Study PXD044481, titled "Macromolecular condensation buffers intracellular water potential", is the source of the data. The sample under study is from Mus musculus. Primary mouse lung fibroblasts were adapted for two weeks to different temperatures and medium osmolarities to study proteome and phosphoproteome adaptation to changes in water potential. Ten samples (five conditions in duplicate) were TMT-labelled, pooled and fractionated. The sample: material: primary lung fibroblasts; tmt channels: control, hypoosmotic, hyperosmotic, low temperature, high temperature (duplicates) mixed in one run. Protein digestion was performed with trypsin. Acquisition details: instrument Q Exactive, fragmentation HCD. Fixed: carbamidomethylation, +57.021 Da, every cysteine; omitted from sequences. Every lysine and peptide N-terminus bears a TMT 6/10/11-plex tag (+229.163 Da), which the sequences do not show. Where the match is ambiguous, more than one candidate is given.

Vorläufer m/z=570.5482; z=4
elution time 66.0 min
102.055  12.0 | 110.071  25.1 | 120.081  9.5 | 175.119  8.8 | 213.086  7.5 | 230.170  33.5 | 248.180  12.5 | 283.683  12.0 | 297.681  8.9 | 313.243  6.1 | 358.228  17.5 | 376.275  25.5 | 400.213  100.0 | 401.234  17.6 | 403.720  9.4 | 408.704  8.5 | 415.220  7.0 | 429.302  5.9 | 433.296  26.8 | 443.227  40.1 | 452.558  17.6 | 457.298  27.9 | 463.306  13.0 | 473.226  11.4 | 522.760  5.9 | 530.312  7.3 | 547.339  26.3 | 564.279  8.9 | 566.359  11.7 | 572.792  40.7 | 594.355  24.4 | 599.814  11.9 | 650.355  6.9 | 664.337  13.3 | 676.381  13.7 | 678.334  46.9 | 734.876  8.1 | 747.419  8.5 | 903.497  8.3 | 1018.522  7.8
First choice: EERGDEVM(+15.99)VELAENGK - 90%
Modified residues: oxidation on M8
Molecular formula: C89[13C]8H161N23[15N]2O35S
Calculated monoisotopic mass: 2278.1517 Da
Precursor mass error: +5.3 ppm
Matched intensity: 25%
Measured neutral mass: 2278.164 Da
Peak labels:
376.275	y1 +K
433.296	y2 +G
547.339	y3 +N
676.381	y4 +E
747.419	y5 +A
408.704	b5^2+
473.226	b6^2+ +E
522.760	b7^2+ +V
530.312	y3-NH3
102.055	imm(E)
230.170	cleaved tag